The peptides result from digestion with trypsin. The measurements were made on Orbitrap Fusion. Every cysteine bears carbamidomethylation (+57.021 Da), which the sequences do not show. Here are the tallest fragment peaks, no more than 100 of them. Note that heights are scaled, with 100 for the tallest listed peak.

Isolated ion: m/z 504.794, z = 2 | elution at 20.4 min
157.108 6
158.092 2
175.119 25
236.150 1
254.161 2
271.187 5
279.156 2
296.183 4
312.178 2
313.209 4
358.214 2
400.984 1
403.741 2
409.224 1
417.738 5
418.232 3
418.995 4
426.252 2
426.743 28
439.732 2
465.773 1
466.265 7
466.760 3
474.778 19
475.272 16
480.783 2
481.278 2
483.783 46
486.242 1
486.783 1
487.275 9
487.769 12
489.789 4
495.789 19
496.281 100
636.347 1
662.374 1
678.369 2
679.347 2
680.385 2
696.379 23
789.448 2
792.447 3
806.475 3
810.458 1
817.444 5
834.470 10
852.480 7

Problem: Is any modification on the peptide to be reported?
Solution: The answer is no.

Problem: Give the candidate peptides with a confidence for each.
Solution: RRPLSSHR - confident, 98%

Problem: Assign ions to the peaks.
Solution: {"y1-H2O": 157.108, "y1-NH3": 158.092, "y1": 175.119, "int(RP)": 254.161, "b2-NH3": 296.183, "y2": 312.178, "b2": 313.209, "b7-NH3++": 409.224, "b7++": 417.738, "y7-NH3++": 418.232, "y7++": 426.743, "y4": 486.242, "precursor-H2O++": 495.789, "precursor-NH3++": 496.281, "y6-H2O": 678.369, "y6-NH3": 679.347, "b6-NH3": 680.385, "y6": 696.379, "a7": 806.475, "b7-NH3": 817.444, "b7": 834.470, "y7": 852.480}

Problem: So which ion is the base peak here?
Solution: The signal at m/z 496.281 corresponds to precursor-NH3++, namely the whole peptide after loss of ammonia.

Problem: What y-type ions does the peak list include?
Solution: y1, y2, y4, y6 and y7.

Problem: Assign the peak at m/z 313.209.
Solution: Ion b2 is the peak at m/z 313.209: the first 2 residues (RR), charge 1+.

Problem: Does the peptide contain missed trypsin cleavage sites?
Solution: Yes; the enzyme missed 1, after R1.